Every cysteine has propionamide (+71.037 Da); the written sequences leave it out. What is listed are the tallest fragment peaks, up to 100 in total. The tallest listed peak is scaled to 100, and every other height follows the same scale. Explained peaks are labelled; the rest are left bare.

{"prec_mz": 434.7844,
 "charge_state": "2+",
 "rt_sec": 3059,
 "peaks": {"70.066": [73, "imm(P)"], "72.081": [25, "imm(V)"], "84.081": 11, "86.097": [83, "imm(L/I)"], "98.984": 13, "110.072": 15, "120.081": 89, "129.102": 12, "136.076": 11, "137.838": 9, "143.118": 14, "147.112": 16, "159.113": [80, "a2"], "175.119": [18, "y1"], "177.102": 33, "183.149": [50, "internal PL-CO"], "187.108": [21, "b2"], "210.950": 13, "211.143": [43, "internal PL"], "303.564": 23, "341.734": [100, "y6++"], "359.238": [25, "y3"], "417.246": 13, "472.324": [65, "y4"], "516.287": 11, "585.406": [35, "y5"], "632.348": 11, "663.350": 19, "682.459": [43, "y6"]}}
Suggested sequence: SVPLILAR [0.99]
PTMs: none
Calculated mass: 867.5542 Da
Bonds covered: 5 of 7
Taxon: Bos taurus
Precursor neutral mass: 867.554 Da
Residues whose order the peaks leave open: S1-V2, L6-A7

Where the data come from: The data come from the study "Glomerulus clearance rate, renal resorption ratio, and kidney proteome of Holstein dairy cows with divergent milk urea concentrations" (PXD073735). This sample is of Bos taurus origin. Conditions of this sample: strain: German Holstein; material: kidney cortex and medulla; medium: total mixed ration, 15% crude protein. Digestion: trypsin. The peptides were measured on Q Exactive HF.